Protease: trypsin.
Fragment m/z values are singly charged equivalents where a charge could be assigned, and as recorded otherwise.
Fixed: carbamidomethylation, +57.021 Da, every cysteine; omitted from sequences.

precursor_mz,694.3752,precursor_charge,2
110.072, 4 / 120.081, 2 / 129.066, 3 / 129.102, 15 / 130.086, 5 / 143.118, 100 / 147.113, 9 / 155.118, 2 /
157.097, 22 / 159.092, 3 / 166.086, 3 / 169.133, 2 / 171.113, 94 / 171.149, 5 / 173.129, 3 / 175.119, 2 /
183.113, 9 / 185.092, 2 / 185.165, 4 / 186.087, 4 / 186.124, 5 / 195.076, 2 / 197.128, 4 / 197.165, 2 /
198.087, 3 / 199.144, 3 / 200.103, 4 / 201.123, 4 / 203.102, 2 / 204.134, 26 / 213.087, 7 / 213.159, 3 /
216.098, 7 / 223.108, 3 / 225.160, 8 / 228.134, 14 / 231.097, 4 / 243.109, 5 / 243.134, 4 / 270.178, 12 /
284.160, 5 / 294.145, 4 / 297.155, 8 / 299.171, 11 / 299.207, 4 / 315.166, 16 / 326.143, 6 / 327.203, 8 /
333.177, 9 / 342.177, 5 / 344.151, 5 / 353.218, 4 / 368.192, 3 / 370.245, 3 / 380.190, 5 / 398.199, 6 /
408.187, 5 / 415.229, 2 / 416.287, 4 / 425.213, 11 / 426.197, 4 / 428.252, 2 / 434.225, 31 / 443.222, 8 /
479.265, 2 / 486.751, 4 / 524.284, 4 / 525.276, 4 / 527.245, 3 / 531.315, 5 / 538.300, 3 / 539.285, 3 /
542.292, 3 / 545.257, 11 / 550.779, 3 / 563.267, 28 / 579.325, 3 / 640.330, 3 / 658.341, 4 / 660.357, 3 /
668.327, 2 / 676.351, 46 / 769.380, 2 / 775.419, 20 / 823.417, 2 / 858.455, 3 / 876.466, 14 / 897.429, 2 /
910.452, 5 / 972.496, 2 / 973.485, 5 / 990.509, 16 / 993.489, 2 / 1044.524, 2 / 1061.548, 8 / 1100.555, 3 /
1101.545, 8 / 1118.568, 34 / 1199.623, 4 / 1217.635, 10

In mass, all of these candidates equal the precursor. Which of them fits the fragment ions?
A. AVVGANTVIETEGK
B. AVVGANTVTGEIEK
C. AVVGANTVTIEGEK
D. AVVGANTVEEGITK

AVVGANTVIETEGK, choice A. Matched b and y ions by option: 15 for A, 11 for B, 12 for C and 11 for D.

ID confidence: 0.99
Identified fragments:
- a2, 143.118
- b2, 171.113
- y6, 676.351
- y11, 1118.568
- y4, 434.225
- y5, 563.267
- y2, 204.134
- VG internal, 157.097
- y7, 775.419
- y3-H2O, 315.166
- y9, 990.509
- y1-H2O, 129.102
- VGA internal, 228.134
- y8, 876.466
- b3, 270.178
- y5-H2O, 545.257
- y12, 1217.635
- y3, 333.177
- y1, 147.113
- TV-H2O internal, 183.113
- b4, 327.203
- y10, 1061.548
- y11-NH3, 1101.545
- NT internal, 216.098
- ET-H2O internal, 213.087
- VV-CO internal, 171.149
- y9-NH3, 973.485
- y2-H2O, 186.124
- GAN internal, 243.109
- VGAN internal, 342.177
- y1-NH3, 130.086
- TV internal, 201.123
- y9-H2O^2, 486.751
- ET internal, 231.097
- y12-H2O, 1199.623
- VI-CO internal, 185.165
- y6-H2O, 658.341
- IE internal, 243.134
- a4, 299.207
- AN internal, 186.087
- GA internal, 129.066
- y11-H2O^2, 550.779
- VI internal, 213.159
- NT-H2O internal, 198.087
- VV internal, 199.144
- y11-H2O, 1100.555
- TV-CO internal, 173.129
- y8-H2O, 858.455
- y9-H2O, 972.496
- NTVI internal, 428.252
- y10-NH3, 1044.524
- ET-CO internal, 203.102